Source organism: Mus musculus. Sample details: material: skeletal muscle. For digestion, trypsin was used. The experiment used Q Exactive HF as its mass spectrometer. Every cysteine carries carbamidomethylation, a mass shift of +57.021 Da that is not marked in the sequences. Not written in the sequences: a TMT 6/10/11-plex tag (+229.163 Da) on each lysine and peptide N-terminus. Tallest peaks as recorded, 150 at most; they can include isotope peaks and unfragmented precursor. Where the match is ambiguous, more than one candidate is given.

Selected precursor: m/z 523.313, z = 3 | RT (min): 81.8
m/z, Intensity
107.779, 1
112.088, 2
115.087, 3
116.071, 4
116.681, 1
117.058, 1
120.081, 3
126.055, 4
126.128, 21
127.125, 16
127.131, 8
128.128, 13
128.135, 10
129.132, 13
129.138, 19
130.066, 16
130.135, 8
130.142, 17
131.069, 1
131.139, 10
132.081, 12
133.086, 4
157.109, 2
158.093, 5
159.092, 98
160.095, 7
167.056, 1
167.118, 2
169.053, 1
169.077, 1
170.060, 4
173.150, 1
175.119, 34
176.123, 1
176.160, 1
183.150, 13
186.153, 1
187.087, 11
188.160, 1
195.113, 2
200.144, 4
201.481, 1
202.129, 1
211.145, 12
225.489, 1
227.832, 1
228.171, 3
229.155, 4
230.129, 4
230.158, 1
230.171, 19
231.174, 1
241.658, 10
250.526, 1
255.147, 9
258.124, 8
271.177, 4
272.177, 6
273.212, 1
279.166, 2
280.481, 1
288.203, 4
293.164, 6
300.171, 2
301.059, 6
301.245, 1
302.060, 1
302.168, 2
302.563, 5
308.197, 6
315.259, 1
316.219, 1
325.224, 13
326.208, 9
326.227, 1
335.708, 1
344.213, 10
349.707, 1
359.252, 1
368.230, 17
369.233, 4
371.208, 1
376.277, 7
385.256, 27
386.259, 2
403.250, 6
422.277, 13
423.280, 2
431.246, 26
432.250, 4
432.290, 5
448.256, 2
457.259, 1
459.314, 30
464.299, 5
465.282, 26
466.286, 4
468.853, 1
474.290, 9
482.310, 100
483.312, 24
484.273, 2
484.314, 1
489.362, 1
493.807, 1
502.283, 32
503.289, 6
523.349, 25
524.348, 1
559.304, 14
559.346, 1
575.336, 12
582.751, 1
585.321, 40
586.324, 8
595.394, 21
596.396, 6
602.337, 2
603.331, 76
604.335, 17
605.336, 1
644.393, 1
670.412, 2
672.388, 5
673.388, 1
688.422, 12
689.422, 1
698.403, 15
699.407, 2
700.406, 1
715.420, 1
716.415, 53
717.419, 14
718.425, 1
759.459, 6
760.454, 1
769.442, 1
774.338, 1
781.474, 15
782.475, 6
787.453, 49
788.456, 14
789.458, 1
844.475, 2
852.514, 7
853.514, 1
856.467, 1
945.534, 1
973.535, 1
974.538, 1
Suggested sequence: NSATLAWLPPLR
Match probability: 99%
Other contenders: none found
Modifications: only the fixed ones | Formula: C70[13C]4H119N18[15N]O18 | Calculated mass: 1566.9085 Da | Bond coverage: 11 of 11 | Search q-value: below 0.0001 | Protein: Titin (Ttn, A2ASS6) | Protein positions: 20602-20613 | Protein's organism: Mus musculus | Neutral mass: 1566.917 Da
Peak annotations: 112.09 is immonium R-NH3, 126.13 is reporter, 127.13 is reporter, 127.13 is reporter, 128.13 is reporter, 128.14 is reporter, 129.13 is reporter, 129.14 is reporter, 130.14 is reporter, 130.14 is reporter, 131.14 is reporter, 157.11 is y1-H2O+, 158.09 is y1-NH3+, 159.09 is immonium W, 160.10 is immonium W isotope, 167.12 is internal PP-CO, 175.12 is y1+, 176.12 is y1+ isotope, 183.15 is internal LP-CO, 195.11 is internal PP, 211.15 is internal LP, 230.13 is internal AW-CO, 230.17 is whole tag, 231.17 is whole tag isotope, 241.66 is y4++, 258.12 is internal AW, 271.18 is y2-NH3+, 272.18 is internal WL-CO, 288.20 is y2+, 300.17 is internal WL, 308.20 is internal LPP, 316.22 is a1+, 344.21 is b1+, 368.23 is y3-NH3+, 369.23 is y3-NH3+ isotope, 371.21 is internal LAW, 385.26 is y3+, 386.26 is y3+ isotope, 403.25 is a2+, 431.25 is b2+, 432.25 is b2+ isotope, 464.30 is y4-H2O+, 465.28 is y4-NH3+, 466.29 is y4-NH3+ isotope, 474.29 is a3+, 482.31 is y4+, 483.31 is y4+ isotope, 484.27 is b3-H2O+, 484.31 is y4+ 2nd isotope, 502.28 is b3+, 503.29 is b3+ isotope, 575.34 is a4+, 585.32 is b4-H2O+, 586.32 is b4-H2O+ isotope, 595.39 is y5+, 596.40 is y5+ isotope, 603.33 is b4+, 604.34 is b4+ isotope, 605.34 is b4+ 2nd isotope, 688.42 is a5+, 689.42 is a5+ isotope, 698.40 is b5-H2O+, 699.41 is b5-H2O+ isotope, 700.41 is b5-H2O+ 2nd isotope, 716.42 is b5+, 717.42 is b5+ isotope, 718.43 is b5+ 2nd isotope, 759.46 is a6+, 769.44 is b6-H2O+, 781.47 is y6+, 782.48 is y6+ isotope, 787.45 is b6+, 788.46 is b6+ isotope, 789.46 is b6+ 2nd isotope, 852.51 is y7+, 853.51 is y7+ isotope, 945.53 is a7+, 973.54 is b7+, 974.54 is b7+ isotope